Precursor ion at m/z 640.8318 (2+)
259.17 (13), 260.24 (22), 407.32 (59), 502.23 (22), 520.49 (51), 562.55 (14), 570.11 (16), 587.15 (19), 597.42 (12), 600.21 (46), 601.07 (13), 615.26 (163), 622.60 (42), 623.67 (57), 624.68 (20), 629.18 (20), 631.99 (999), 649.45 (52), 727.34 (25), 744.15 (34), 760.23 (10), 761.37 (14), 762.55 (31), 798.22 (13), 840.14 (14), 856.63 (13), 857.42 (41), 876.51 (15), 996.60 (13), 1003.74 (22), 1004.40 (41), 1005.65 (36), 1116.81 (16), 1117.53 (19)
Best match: QM[Oxidation]ENIELFLK
Certainty: 99%
Lower-ranked matches: none found
Modifications: oxidation on M2
Elemental formula: C57H93N13O18S
Monoisotopic mass: 1279.6482 Da
Error: +0.6 ppm
Explained intensity: 76%
Precursor neutral mass: 1279.649 Da
Order not fixed by the main ion series: Q1-N4, L9-K10
Annotated peaks: 260.24 = y(2), 407.32 = y(3), 520.49 = y(4), 649.45 = y(5), 762.55 = y(6), 761.37 = b(6), 259.17 = b(2)-NH3, 502.23 = b(4)-NH3, 615.26 = b(5)-NH3, 857.42 = b(7)-NH3, 1004.40 = b(8)-NH3, 631.99 = p-H2O++

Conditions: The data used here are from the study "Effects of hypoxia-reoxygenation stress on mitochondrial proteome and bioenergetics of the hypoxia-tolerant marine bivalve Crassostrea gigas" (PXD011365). The origin of the sample is Magallana gigas. Recorded for this sample: material: gill mitochondria. Digestion: trypsin. Fragmented by CID. The fragment scans are low resolution (about ±0.5 m/z).